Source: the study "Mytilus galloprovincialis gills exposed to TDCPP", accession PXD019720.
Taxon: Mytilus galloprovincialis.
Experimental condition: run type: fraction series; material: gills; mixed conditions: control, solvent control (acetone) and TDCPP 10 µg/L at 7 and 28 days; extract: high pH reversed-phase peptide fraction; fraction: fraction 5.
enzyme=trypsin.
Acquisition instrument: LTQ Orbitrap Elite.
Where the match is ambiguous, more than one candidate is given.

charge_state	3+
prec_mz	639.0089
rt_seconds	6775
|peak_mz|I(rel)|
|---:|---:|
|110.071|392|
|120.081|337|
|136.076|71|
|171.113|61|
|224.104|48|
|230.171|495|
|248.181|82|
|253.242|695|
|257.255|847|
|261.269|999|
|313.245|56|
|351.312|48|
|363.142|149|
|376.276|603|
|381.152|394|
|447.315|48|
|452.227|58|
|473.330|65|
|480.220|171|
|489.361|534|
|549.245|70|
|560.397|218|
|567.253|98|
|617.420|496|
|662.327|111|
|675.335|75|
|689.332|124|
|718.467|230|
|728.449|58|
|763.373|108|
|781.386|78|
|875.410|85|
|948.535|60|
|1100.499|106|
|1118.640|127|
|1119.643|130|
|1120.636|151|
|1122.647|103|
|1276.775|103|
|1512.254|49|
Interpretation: NEHVSLTFDGPTGALK[TMT6plex]
Probability: 0.99
Formula: C82[13C]4H136N21[15N]O27; Error: -0.1 ppm; Intensity explained: 53%; Observed mass: 1914.005 Da; Order not shown by the fragments: N1-H3, L6-T7, F8-G10
Ions assigned: y1 376.28 | y2 489.36 | y4 617.42 | cleaved tag 230.17 | b3 381.15 | Imm-H 110.07 | Imm-F 120.08 | y5 718.47 | y3 560.40 | b4 480.22 | b3-H2O 363.14 | b6-H2O 662.33 | b7-H2O 763.37 | b10 1100.50 | b5 567.25 | b7 781.39 | b5-H2O 549.25 | a4 452.23